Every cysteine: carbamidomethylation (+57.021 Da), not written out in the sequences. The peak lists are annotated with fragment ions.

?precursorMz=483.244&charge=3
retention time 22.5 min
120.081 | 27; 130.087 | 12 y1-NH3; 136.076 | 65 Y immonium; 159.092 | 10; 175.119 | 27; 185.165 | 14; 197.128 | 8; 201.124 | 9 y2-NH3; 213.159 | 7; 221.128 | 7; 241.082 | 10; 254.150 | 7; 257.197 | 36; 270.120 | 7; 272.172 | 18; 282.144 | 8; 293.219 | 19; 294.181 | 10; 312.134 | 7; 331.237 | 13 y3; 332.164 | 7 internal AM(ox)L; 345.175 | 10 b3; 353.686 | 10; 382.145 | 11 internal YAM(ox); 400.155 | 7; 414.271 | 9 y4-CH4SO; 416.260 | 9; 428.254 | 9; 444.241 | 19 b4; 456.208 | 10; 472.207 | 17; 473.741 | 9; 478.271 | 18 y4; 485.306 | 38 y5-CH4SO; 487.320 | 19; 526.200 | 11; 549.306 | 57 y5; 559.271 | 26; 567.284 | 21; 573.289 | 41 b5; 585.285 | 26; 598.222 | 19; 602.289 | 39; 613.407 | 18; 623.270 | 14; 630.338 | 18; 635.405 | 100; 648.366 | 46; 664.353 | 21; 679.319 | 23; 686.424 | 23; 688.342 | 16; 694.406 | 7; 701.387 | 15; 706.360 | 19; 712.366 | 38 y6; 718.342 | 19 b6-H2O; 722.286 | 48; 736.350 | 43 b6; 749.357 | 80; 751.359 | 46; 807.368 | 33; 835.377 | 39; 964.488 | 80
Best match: KSEVEYYAM(ox)LAK
Assignment confidence: 0.99
Close rivals: nothing close
Molecular formula: C65H102N14O21S; Matched intensity: 27%; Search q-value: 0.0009

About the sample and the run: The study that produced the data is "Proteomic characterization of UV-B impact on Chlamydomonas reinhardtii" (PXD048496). Sample: Chlamydomonas reinhardtii. Experimental condition: material: cells, membrane-enriched pellet; treatment: control (UV-B blocked); time: 16 h; medium: High Salt Medium. Enzyme: trypsin. Data were collected on Q Exactive HF.